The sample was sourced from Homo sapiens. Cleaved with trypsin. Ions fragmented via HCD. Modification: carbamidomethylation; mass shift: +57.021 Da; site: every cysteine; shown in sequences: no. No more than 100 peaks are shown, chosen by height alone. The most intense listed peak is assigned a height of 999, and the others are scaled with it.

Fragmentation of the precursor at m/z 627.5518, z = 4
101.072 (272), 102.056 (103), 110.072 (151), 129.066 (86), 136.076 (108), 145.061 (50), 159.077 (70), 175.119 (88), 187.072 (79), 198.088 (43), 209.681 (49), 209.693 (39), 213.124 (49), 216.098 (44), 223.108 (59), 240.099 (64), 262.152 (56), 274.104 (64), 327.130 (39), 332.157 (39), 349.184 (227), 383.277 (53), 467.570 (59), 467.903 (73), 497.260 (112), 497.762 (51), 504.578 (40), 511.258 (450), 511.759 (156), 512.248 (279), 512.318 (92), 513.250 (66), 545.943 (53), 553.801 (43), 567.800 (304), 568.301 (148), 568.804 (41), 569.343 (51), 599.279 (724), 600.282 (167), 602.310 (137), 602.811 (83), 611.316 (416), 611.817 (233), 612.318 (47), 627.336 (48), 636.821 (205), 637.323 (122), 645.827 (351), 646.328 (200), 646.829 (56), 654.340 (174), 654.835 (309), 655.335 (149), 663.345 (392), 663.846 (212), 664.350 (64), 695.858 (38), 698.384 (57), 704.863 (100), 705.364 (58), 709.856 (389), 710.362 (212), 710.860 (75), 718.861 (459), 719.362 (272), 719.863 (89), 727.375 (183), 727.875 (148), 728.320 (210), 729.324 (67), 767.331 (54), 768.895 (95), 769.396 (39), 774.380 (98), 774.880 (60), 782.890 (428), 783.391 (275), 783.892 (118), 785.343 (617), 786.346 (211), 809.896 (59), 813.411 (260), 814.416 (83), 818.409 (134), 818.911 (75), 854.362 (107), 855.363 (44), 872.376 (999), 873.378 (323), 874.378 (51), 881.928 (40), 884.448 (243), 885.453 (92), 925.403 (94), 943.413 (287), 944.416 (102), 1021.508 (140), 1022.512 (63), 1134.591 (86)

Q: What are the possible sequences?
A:
1. RLLEGEDAHLSSQQASGQ[Deamidated]SYSSR, confident, 99%

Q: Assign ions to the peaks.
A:
m/z 175.119: y(1)
m/z 262.152: y(2)
m/z 349.184: y(3)
m/z 512.248: y(4)
m/z 599.279: y(5)
m/z 728.320: y(6)
m/z 785.343: y(7)
m/z 872.376: y(8)
m/z 943.413: y(9)
m/z 383.277: b(3)
m/z 512.318: b(4)
m/z 569.343: b(5)
m/z 698.384: b(6)
m/z 813.411: b(7)
m/z 884.448: b(8)
m/z 1021.508: b(9)
m/z 511.258: b(9)++
m/z 1134.591: b(10)
m/z 567.800: b(10)++
m/z 611.316: b(11)++
m/z 654.835: b(12)++
m/z 718.861: b(13)++
m/z 782.890: b(14)++
m/z 818.409: b(15)++
m/z 545.943: b(15)+++
m/z 332.157: y(3)-NH3
m/z 767.331: y(7)-H2O
m/z 854.362: y(8)-H2O
m/z 925.403: y(9)-H2O
m/z 602.310: b(11)-H2O++
m/z 645.827: b(12)-H2O++
m/z 709.856: b(13)-H2O++
m/z 774.380: b(14)-NH3++
m/z 809.896: b(15)-NH3++
m/z 881.928: b(17)-NH3++
m/z 145.061: int SG
m/z 159.077: int AS
m/z 187.072: int EG
m/z 198.088: int SQ-H2O
m/z 216.098: int SQ
m/z 274.104: int SGQ[Deamidated]
m/z 101.072: Q immonium
m/z 102.056: E immonium
m/z 110.072: H immonium
m/z 136.076: Y immonium
m/z 511.759: b(9)++ isotope
m/z 513.250: y(4) isotope
m/z 568.301: b(10)++ isotope
m/z 568.804: b(10)++ 2nd isotope
m/z 600.282: y(5) isotope
m/z 602.811: b(11)-H2O++ isotope
m/z 611.817: b(11)++ isotope
m/z 612.318: b(11)++ 2nd isotope
m/z 646.328: b(12)-H2O++ isotope
m/z 646.829: b(12)-H2O++ 2nd isotope
m/z 655.335: b(12)++ isotope
m/z 710.362: b(13)-H2O++ isotope
m/z 710.860: b(13)-H2O++ 2nd isotope
m/z 719.362: b(13)++ isotope
m/z 719.863: b(13)++ 2nd isotope
m/z 729.324: y(6) isotope
m/z 774.880: b(14)-NH3++ isotope
m/z 783.391: b(14)++ isotope
m/z 783.892: b(14)++ 2nd isotope
m/z 786.346: y(7) isotope
m/z 814.416: b(7) isotope
m/z 818.911: b(15)++ isotope
m/z 855.363: y(8)-H2O isotope
m/z 873.378: y(8) isotope
m/z 874.378: y(8) 2nd isotope
m/z 885.453: b(8) isotope
m/z 944.416: y(9) isotope
m/z 1022.512: b(9) isotope

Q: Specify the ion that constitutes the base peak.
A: The ion at m/z 872.376 is y(8), corresponding to the last 8 residues (SGQSYSSR), charge 1+.